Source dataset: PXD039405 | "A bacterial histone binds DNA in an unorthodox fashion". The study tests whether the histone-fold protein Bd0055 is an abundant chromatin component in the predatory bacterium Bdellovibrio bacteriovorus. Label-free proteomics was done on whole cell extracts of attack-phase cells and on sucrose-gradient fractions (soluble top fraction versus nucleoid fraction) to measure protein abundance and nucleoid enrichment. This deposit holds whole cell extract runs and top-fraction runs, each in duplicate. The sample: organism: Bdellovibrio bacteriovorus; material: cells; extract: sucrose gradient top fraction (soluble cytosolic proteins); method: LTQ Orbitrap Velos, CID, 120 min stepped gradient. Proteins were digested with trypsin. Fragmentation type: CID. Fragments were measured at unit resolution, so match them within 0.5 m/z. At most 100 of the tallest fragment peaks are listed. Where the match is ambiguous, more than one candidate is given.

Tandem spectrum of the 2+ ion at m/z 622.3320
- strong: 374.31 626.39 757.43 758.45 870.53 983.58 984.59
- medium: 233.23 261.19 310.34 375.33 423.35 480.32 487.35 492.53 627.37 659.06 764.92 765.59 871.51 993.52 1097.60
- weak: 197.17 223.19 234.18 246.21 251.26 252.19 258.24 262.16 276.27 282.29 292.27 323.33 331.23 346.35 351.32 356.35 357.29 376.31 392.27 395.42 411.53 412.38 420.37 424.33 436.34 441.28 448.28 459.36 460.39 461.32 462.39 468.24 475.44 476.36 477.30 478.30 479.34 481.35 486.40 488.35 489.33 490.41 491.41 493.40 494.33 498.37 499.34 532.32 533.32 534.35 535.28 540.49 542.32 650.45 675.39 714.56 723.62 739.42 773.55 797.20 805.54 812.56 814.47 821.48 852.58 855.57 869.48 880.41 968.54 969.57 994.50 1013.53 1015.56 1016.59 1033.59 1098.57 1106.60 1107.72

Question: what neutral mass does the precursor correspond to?
1242.649 Da, the result of (m/z minus 1.00728) times 2.

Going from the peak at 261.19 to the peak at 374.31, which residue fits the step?
That is a gap of 113.12, so it matches leucine or isoleucine (L/I) (residue mass 113.08).

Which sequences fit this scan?
M[Oxidation]ILLMGGHVEK (confidence 0.99)

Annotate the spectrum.
233.23 a2 | 258.24 y2-H2O | 261.19 b2 | 276.27 y2 | 346.35 a3 | 356.35 b3-H2O | 374.31 b3 | 459.36 a4 | 487.35 b4 | 488.35 b4 iso1 | 492.53 y9++ | 494.33 y4-H2O | 626.39 y6 | 627.37 y6 iso1 | 675.39 b6 | 739.42 y7-H2O | 757.43 y7 | 758.45 y7 iso1 | 869.48 b8 | 870.53 y8 | 871.51 y8 iso1 | 968.54 b9 | 969.57 b9 iso1 | 983.58 y9 | 984.59 y9 iso1 | 1097.60 b10 | 1098.57 b10 iso1

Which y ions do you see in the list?
y2, y6, y7, y8 and y9.

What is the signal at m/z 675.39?
m/z 675.39 is due to b6, that is, the first 6 residues (MILLMG), charge 1+.

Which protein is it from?
Phosphate-specific transport system accessory protein PhoU (AZI85_03340, A0A150WKW1, Bdellovibrio bacteriovorus), residues 15 to 25; number of other genes with the same peptide: 3.

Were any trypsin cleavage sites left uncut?
Zero missed sites.